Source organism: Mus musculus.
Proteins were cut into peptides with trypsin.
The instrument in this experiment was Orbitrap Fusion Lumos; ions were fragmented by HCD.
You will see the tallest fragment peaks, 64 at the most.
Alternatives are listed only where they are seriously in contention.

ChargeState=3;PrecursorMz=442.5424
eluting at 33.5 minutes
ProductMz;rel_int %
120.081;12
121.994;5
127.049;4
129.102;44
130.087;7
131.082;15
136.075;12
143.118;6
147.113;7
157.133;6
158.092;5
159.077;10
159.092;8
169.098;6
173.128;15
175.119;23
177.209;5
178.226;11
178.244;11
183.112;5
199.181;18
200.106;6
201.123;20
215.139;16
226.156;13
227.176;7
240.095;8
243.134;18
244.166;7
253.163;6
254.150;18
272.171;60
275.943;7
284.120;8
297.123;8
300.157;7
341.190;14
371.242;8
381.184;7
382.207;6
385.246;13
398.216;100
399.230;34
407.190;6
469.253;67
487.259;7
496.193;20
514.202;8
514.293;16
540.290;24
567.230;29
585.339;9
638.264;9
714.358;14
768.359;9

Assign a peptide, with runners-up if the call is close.
ASLLESSAAGS[Phospho]PR
Assignment confidence: 99%

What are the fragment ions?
[(175.119, "y1"), (272.171, "y2"), (496.193, "y4"), (567.230, "y5"), (284.120, "y5^2+"), (638.264, "y6"), (159.077, "b2"), (385.246, "b4"), (514.293, "b5"), (158.092, "y1-NH3"), (341.190, "y3-H3PO4"), (398.216, "y4-H3PO4"), (469.253, "y5-H3PO4"), (540.290, "y6-H3PO4"), (714.358, "y8-H3PO4"), (254.150, "b3-H2O"), (131.082, "a2"), (244.166, "a3"), (173.128, "internal SL-CO"), (183.112, "internal SL-H2O"), (199.181, "internal LL-CO"), (201.123, "internal SL"), (215.139, "internal LE-CO"), (227.176, "internal LL"), (243.134, "internal LE")]

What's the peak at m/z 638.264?
The peak at m/z 638.264 is the ion y6, which here means the last 6 residues (AAGSPR), charge 1+.

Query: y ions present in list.
y1, y2, y4, y5 and y6.

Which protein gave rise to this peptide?
A-kinase anchor protein 5 (Akap5, D3YVF0), residues 241 to 253.